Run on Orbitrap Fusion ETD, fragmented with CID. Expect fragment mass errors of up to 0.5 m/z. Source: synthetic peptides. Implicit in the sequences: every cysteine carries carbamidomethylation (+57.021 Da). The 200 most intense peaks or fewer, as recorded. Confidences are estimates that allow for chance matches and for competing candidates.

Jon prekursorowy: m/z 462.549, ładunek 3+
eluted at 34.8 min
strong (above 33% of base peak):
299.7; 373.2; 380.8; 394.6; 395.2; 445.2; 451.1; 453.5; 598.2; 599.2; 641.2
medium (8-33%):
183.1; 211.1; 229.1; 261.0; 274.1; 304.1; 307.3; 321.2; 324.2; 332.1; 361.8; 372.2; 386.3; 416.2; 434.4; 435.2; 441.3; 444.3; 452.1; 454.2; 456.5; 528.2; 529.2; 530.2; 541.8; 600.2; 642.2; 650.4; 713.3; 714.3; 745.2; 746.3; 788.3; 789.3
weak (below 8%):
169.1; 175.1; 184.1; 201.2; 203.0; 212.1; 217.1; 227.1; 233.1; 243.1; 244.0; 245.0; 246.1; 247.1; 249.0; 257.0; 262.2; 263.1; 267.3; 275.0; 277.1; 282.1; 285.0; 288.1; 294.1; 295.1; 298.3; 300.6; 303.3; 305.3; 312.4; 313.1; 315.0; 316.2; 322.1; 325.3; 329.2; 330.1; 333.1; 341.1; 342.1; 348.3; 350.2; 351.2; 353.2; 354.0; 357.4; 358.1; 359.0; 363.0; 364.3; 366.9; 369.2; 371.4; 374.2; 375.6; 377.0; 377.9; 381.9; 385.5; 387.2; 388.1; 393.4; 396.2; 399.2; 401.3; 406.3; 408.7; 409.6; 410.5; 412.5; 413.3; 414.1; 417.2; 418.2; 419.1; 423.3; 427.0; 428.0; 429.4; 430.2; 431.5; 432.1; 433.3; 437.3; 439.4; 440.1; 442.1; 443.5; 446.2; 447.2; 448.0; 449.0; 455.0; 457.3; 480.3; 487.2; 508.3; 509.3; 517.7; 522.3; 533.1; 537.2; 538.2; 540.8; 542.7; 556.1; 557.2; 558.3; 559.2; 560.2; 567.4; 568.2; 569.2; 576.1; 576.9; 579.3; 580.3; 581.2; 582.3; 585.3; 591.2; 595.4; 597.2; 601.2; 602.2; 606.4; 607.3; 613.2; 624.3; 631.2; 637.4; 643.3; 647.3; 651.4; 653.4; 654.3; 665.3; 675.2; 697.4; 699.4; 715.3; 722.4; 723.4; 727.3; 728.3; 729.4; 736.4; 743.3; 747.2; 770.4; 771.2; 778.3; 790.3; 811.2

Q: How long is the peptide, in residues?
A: A total of 10 residues.

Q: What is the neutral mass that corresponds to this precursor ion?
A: 1384.625 Da, i.e. (m/z − 1.00728) × 3.

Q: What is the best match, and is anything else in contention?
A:
1. FHQDLFFM[Oxidation]ER | 0.99

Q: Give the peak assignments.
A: y1+ 175.1, b2+ 285.0, y4++ 299.7, y2+ 304.1, b5++ 321.2, y5++ 373.2, b6++ 394.6, y3+ 451.1, y3+ iso1 452.1, p-H2O+++ 456.5, b4+ 528.2, b8++ 541.8, y4+ 598.2, y4+ iso1 599.2, b5+ 641.2, b5+ iso1 642.2, y5+ 745.2, y5+ iso1 746.3, b6+ 788.3, b6+ iso1 789.3

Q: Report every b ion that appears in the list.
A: b2, b4, b5, b6 and b8.